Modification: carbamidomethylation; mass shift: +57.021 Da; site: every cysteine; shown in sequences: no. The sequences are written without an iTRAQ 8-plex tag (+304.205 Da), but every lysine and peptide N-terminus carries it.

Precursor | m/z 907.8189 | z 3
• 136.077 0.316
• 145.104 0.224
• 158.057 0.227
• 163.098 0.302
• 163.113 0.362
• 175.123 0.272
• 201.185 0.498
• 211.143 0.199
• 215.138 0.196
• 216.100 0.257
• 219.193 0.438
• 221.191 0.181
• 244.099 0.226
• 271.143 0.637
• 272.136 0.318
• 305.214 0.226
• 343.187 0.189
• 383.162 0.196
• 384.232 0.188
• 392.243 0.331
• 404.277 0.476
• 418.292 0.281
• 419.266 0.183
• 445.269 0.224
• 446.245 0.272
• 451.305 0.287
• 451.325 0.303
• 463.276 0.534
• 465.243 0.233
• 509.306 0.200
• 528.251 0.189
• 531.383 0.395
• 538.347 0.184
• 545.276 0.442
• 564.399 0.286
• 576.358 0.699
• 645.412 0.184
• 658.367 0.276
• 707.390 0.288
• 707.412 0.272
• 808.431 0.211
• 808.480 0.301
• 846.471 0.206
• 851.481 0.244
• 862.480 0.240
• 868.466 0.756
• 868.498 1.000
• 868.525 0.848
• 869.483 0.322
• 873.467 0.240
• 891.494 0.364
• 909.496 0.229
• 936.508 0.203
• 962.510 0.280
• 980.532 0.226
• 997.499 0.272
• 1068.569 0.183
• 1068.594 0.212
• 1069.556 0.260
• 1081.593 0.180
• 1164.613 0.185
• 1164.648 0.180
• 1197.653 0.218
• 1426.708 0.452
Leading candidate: SAIMTTATTLDNEAEPLLNAANR
Confidence in the match: confident, 99%
Lower-ranked matches: none
Error: +14.4 ppm
Bond coverage: 12 of 22
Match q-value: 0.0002
Order not shown by the fragments: T9-L10, D11-E13, A14-E15, P16-L17, N19-R23
Marked peaks: y5 545.276; y6 +L 658.367; y8 +PL 868.498; y10 +AE 1068.569; y13 +DNE 1426.708; b1 +S 392.243; b2 +A 463.276; b3 +I 576.358; b4 +M 707.412; b6 +TT 909.496; b7 +A 980.532; b8 +T 1081.593; y2-NH3 272.136; y5-NH3 528.251; y8-NH3 851.481; b2-H2O 445.269; b6-H2O 891.494; b7-H2O 962.510; b9-H2O 1164.613; int(PLLNA) 509.306

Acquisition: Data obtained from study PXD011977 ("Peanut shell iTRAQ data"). The sample material stems from Arachis hypogaea. Conditions of this sample: run type: fraction series; material: shell; extract: high-pH reversed-phase peptide fraction; itraq channels: mixed treatment conditions. Enzymatic digestion was performed using trypsin. Recorded on TripleTOF 5600.